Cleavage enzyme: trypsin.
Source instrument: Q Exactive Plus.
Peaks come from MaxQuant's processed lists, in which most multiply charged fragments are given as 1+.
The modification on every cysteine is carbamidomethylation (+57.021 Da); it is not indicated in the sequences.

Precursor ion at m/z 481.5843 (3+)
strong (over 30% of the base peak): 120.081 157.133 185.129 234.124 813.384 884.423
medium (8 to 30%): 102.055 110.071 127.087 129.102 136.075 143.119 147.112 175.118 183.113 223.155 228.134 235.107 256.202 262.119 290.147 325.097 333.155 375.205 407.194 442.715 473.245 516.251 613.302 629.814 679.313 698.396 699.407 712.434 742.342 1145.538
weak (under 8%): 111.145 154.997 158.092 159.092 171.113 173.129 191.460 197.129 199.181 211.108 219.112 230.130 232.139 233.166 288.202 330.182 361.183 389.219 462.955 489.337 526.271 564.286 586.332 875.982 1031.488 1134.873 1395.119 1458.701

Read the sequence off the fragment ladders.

The precursor's neutral mass is 1441.731 Da, given m/z 481.5843 and charge 3+.

The y series goes from the C-terminus, and its starting value is water plus a proton (19.018):
y1 175.118: +156.100 = R
y2 290.147: +115.029 = D
y3 389.219: +99.072 = V
y4 526.271: +137.052 = H
y5 613.302: +87.031 = S
y6 742.342: +129.040 = E
y7 813.384: +71.042 = A
y8 884.423: +71.039 = A
y9 1031.488: +147.065 = F
y10 1145.538: +114.050 = N
Last y -> MH+ (whole peptide): 297.20 = a stretch of undetermined residues

These singly charged ions give only part of the sequence: {297.20}NFAAESHVDR.

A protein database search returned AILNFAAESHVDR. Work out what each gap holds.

297.20 = AIL (calculated 297.205)
Whole peptide: calculated 1441.731 Da, measured 1441.731.

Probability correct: 0.99
Interpreted peaks:
m/z 102.055: E immonium
m/z 110.071: H immonium
m/z 120.081: F immonium
m/z 157.133: a2+
m/z 158.092: y1-NH3+
m/z 175.118: y1+
m/z 185.129: b2+
m/z 219.112: internal FA
m/z 228.134: internal LN
m/z 234.124: internal NF-CO
m/z 262.119: internal NF
m/z 290.147: y2+
m/z 333.155: internal NFA
m/z 375.205: internal LNF
m/z 389.219: y3+
m/z 407.194: y7++
m/z 442.715: y8++
m/z 516.251: y9++
m/z 526.271: y4+
m/z 613.302: y5+
m/z 629.814: y11++
m/z 742.342: y6+
m/z 813.384: y7+
m/z 884.423: y8+
m/z 1031.488: y9+
m/z 1145.538: y10+